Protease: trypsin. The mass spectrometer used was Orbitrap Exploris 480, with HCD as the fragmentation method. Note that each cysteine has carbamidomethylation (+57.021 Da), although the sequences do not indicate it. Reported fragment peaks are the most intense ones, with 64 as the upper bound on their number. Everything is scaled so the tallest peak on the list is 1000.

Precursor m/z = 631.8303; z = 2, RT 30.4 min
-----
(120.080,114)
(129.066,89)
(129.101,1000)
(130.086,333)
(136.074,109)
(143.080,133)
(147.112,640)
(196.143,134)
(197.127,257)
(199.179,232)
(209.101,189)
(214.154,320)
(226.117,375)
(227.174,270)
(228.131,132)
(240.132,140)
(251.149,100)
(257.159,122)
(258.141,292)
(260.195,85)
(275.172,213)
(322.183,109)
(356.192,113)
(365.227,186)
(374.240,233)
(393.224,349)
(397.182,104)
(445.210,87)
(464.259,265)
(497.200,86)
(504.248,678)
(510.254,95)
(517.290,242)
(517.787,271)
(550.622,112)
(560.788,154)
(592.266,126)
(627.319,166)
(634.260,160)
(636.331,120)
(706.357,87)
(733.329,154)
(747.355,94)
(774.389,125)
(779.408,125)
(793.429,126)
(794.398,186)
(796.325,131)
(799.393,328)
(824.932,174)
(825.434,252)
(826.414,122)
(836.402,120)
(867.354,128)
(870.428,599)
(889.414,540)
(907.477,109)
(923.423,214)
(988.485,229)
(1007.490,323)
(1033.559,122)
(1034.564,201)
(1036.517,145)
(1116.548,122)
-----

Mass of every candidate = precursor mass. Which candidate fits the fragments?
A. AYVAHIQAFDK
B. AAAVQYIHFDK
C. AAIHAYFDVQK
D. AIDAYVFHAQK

The answer is C. b and y ions with a match: 2 for A, 4 for B, 18 for C and 4 for D.

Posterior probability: 99%
Interpreted peaks: 147.11 is y1 +K; 275.17 is y2 +Q; 374.24 is y3 +V; 636.33 is y5 +FD; 799.39 is y6 +Y; 870.43 is y7 +A; 1007.49 is y8 +H; 504.25 is y8^2+; 560.79 is y9^2+ +I; 143.08 is b2 +AA; 393.22 is b4 +IH; 464.26 is b5 +A; 627.32 is b6 +Y; 774.39 is b7 +F; 889.41 is b8 +D; 445.21 is b8^2+; 988.49 is b9 +V; 1116.55 is b10 +Q; 129.10 is y1-H2O; 130.09 is y1-NH3; 257.16 is y2-H2O; 258.14 is y2-NH3; 365.23 is a4; 209.10 is int. HA; 228.13 is int. VQ; 251.15 is int. IH; 322.18 is int. AIH; 497.20 is int. AYFD; 120.08 is Imm-F; 136.07 is Imm-Y